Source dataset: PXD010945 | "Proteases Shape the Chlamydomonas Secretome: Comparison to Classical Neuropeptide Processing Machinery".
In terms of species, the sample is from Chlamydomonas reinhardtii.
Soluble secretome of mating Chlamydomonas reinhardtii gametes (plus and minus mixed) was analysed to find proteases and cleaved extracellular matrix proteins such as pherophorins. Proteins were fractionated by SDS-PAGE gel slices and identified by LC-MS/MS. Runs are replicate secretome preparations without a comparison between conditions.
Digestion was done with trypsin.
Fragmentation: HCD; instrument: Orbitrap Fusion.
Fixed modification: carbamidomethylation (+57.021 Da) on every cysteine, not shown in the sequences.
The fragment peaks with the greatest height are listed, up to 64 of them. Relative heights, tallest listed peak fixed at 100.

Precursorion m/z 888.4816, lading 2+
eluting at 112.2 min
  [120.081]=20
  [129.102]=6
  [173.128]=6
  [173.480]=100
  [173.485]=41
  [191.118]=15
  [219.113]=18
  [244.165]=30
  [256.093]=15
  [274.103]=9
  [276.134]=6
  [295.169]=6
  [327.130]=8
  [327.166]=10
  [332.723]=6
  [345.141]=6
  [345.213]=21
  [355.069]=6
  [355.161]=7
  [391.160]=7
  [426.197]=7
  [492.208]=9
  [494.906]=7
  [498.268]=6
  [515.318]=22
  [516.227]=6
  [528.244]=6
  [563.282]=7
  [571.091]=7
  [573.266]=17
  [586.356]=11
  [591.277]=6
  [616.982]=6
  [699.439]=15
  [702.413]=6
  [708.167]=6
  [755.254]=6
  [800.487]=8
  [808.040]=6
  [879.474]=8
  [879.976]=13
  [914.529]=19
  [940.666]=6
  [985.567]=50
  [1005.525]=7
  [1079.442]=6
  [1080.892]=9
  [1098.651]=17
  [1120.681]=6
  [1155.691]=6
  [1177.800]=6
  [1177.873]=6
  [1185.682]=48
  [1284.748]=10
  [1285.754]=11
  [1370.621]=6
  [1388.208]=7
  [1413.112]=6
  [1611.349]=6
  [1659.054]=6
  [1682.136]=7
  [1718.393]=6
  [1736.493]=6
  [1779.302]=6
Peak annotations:
y_2 244.165
y_3 345.213
y_5 515.318
y_6 586.356
y_7 699.439
y_8 800.487
y_9 914.529
y_10 985.567
y_11 1098.651
y_12 1185.682
y_13 1284.748
b_2 219.113
b_4 391.160
b_5 492.208
b_6 591.277
y_1-H2O 129.102
b_6-H2O 573.266
a_2 191.118
a_6 563.282
parent-H2O(2+) 879.474
internal N(+0.98)GT-H2O 256.093
internal N(+0.98)GT 274.103
internal AN(+0.98)GT 345.141
imm(F) 120.081
parent-H2O(2+) isotope 879.976
y_13 isotope 1285.754
Candidate: FAN(+0.98)GTVSIANTLAGLTPK (secure)
Monoisotopic mass: 1774.9465 Da
Bond coverage: 13 of 17
From protein: Phosphoglycerate kinase (CHLRE_11g467770v5, A8JC04)
Residues: 393-410
Taxon: Chlamydomonas reinhardtii
Precursor neutral mass: 1774.949 Da
Order not fixed by the main ion series: F1-A2, N3-G4, G14-L15, P17-K18